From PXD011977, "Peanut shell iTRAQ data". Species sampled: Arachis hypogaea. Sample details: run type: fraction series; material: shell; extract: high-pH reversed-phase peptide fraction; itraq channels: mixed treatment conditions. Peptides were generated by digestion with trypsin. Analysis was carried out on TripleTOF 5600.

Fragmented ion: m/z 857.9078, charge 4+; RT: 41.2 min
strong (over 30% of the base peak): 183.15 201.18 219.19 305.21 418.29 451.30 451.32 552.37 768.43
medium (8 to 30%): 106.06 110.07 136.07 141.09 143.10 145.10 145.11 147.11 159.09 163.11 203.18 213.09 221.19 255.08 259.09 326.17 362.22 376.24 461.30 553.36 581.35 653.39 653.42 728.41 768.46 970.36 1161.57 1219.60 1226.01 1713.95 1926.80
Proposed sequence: (+304.21)-LYFQTM(+15.99)DPDHEDNFDFDPLDTTK(+304.21)
Reliability: very likely
PTMs: an iTRAQ 8-plex tag on the N-terminus, oxidation on M6 and an iTRAQ 8-plex tag on K23 | Calculated mass: 3427.6016 Da | Precursor error: +0.2 ppm | Intensity explained: 36% | Bond coverage: 8 of 22 | Organism: Arachis hypogaea | Order not fixed by the main ion series: F3-D7, P8-D17, P18-L19
Fragment annotation: 451.32 [y(1)]; 552.37 [y(2)]; 653.42 [y(3)]; 768.43 [y(4)]; 418.29 [b(1)]; 581.35 [b(2)]; 1219.60 [b(7)]; 1226.01 [b(17)^2]; 553.36 [a(2)]; 110.07 [imm. H]; 305.21 [tag ion]